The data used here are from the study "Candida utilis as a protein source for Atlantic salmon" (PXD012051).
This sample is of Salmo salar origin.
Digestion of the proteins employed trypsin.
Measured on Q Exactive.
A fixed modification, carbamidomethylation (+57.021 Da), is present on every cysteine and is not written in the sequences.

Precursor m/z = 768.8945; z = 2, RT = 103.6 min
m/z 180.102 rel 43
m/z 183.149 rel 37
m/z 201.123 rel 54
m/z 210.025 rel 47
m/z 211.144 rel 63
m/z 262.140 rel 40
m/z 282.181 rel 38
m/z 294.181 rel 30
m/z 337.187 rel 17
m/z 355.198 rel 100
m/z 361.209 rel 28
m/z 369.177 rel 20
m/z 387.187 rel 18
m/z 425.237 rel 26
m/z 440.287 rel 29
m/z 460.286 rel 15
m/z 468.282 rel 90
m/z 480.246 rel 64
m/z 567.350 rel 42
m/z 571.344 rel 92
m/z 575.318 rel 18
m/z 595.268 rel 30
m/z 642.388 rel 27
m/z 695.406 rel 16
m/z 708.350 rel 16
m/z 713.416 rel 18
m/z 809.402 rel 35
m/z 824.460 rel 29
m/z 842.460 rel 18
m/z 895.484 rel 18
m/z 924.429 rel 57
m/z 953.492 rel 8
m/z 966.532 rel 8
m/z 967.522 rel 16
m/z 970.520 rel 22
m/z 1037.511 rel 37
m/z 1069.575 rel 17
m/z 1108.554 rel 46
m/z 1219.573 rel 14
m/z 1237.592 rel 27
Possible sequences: {"LSVEALDTLDGEFK": "high"}
Mods: none
Error: +1.7 ppm
Bond coverage: 10 of 13
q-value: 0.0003
Protein: creatine kinase (ckm3, B5DGP2)
Organism: Salmo salar
Matched peaks:
201.123 → b2
282.181 → b3-18
294.181 → y2
387.187 → internal-SVEA
480.246 → y4
595.268 → y5
708.350 → y6
809.402 → y7
924.429 → y8
1037.511 → y9
1108.554 → y10
1219.573 → y11-18
1237.592 → y11